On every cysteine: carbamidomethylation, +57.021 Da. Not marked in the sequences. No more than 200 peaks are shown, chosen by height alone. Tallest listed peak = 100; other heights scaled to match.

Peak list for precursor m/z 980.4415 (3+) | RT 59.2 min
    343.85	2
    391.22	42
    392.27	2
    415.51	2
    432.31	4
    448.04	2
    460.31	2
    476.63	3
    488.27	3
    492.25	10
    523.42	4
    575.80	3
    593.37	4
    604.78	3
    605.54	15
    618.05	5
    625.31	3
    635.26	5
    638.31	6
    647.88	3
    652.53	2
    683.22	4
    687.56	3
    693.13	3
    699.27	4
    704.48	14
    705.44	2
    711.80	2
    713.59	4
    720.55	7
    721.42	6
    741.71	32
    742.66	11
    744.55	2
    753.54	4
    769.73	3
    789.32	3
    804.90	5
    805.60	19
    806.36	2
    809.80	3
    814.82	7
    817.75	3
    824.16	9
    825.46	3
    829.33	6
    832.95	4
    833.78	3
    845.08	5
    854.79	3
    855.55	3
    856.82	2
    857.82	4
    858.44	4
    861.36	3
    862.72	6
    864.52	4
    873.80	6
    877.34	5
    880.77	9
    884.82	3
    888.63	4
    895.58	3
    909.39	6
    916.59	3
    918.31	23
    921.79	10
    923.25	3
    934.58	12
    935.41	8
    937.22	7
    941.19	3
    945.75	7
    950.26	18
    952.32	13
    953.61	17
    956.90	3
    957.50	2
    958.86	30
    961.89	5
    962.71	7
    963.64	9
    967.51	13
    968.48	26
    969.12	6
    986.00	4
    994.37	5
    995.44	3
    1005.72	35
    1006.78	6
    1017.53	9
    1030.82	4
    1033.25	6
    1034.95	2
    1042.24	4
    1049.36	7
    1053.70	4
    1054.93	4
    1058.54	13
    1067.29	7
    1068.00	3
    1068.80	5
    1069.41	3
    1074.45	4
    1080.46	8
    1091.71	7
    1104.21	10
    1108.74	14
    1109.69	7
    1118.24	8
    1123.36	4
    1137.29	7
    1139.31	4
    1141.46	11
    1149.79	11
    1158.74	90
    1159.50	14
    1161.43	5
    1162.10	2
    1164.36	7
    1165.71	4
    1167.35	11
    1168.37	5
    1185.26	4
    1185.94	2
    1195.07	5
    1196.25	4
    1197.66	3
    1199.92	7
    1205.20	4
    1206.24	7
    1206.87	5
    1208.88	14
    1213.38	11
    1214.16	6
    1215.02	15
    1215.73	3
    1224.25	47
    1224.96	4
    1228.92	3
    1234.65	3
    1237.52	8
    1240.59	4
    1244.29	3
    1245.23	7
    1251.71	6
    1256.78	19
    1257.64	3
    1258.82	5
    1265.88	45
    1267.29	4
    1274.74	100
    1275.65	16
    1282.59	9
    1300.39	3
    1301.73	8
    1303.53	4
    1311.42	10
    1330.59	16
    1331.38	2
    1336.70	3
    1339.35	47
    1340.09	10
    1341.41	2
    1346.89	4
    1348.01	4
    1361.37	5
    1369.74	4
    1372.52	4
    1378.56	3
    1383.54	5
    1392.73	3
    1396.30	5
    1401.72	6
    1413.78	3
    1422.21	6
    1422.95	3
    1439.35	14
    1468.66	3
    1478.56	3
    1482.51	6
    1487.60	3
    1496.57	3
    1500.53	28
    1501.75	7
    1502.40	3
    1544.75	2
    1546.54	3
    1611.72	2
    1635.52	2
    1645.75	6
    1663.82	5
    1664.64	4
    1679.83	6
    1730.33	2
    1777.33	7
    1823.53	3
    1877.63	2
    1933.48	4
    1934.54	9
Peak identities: y3 +FPK (391.22); y4 +T (492.25); y5 +L (605.54); y6 +V (704.48); y7 +T (805.60); y8 +E (934.58); y9 +A (1005.72); y19++ (1058.54); y22++ +DGE (1208.88); y23++ +G (1237.52); y24++ +F (1311.42); b6 (638.31); b9 +GEQ (952.32); b11 +TC (1213.38); b14 +STV (1500.53); b15 +Y (1663.82); b17++ +N[+0.9840]G (918.31); b23++ (1224.25); b24++ +T (1274.74); b12-H2O (1282.59); b14-H2O++ (741.71); b18-H2O++ (958.86); b24-H2O++ (1265.88); y3 iso1 (392.27); y6 iso1 (705.44); y9 iso1 (1006.78); b15 iso1 (1664.64)
Peptide call: SACFGDGEQTCSTVYN[+0.9840]GVAETVLTFPK
Confidence: probable
Molecular formula: C126H191N31O46S2; Error: +0.9 ppm; Intensity explained: 34%; Bonds covered: 17 of 26

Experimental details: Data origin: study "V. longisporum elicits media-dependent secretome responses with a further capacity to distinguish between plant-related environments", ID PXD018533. Sample species: Verticillium longisporum. Recorded for this sample: strain: Vl43; material: culture supernatant (exoproteome); medium: simulated xylem medium; time: 4 days in test medium after 4 days pre-culture. Protease: trypsin. The fragmentation method was CID, and the measurements were made on LTQ Orbitrap Velos. MS2 resolution: low (0.5 m/z tolerance).